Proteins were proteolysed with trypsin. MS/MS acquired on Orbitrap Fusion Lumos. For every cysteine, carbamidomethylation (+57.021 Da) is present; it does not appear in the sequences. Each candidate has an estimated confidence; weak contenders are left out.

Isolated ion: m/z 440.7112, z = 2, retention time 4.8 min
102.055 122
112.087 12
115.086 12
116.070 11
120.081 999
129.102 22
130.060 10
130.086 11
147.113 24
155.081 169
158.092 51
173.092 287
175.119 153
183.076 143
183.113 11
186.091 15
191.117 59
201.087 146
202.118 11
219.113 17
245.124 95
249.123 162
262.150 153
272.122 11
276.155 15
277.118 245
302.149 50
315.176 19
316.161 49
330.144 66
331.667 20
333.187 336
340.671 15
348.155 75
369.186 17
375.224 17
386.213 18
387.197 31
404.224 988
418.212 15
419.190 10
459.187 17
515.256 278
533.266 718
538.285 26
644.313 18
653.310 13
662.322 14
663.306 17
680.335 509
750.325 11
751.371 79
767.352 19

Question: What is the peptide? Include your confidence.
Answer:
1. EAFEAASR (confident, 99%)

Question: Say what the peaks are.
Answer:
120.081,imm. F
404.224,y(4)
533.266,y(5)
680.335,y(6)
333.187,y(3)
173.092,a(2)
515.256,y(5)-H2O
277.118,internal FE
249.123,internal FE-CO
175.119,y(1)
262.150,y(2)
201.087,b(2)
183.076,b(2)-H2O
102.055,a(1)
245.124,y(2)-NH3
751.371,y(7)
348.155,b(3)
330.144,b(3)-H2O
191.117,internal AF-CO
158.092,y(1)-NH3
316.161,y(3)-NH3
387.197,y(4)-NH3
331.667,y(6)-H2O^2
315.176,y(3)-H2O
386.213,y(4)-H2O
663.306,y(6)-NH3
459.187,b(4)-H2O
219.113,internal AF
340.671,y(6)^2
662.322,y(6)-H2O
112.087,imm. R-NH3
272.122,internal EAA
419.190,internal AFEA

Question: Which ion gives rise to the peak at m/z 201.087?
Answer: Identity of m/z 201.087: b(2) - the first 2 residues (EA), charge 1+.